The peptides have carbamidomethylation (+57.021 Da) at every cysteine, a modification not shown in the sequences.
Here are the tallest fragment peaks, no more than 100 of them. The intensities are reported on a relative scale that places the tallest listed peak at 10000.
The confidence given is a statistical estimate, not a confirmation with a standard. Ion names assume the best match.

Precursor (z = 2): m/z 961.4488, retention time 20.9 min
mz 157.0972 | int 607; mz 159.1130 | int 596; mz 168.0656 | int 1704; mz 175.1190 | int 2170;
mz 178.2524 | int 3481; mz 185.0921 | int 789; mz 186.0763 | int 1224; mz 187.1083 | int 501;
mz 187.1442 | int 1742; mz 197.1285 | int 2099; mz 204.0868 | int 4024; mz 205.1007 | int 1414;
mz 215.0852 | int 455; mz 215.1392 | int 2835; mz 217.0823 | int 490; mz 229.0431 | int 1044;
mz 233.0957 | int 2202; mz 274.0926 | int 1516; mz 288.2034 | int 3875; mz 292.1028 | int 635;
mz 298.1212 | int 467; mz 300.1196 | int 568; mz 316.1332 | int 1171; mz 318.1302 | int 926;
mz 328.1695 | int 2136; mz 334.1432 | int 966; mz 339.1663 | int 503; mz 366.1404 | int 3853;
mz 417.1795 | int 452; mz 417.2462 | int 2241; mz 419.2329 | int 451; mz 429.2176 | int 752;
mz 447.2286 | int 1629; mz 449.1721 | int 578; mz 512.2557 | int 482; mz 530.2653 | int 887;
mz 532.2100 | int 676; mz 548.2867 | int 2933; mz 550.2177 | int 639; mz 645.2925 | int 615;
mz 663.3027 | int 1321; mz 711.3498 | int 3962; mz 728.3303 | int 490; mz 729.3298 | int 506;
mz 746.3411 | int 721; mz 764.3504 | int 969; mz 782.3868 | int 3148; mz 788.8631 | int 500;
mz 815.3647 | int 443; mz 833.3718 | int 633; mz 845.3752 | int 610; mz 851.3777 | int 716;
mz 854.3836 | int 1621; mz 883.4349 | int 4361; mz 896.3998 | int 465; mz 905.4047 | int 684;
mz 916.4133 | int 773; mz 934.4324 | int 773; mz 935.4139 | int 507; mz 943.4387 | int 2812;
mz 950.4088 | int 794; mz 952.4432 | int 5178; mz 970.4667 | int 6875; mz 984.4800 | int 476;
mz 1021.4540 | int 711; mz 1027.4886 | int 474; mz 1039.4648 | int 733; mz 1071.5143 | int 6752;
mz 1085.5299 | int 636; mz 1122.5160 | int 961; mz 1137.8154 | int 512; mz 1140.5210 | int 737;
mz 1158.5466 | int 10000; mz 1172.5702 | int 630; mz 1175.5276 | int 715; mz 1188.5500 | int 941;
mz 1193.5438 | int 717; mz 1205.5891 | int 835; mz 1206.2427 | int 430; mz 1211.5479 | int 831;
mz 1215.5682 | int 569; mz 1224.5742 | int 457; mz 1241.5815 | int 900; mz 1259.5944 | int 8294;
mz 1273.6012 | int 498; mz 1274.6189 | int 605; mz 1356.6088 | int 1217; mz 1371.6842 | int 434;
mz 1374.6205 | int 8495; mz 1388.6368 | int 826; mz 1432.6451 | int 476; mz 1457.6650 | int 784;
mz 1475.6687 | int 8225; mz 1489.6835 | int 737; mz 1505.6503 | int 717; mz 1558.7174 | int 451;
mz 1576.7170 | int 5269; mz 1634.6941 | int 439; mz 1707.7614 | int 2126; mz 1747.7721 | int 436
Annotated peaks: none made
Peptide call: not identified

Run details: The sample analysed here came from Homo sapiens. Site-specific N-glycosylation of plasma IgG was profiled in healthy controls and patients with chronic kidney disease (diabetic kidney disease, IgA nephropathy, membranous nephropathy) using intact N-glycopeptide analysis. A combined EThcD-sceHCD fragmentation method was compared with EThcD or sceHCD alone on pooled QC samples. Recorded for this sample: material: blood plasma IgG; clinical group: healthy control. The digesting enzyme was trypsin. Data were collected with HCD fragmentation on Orbitrap Fusion Lumos.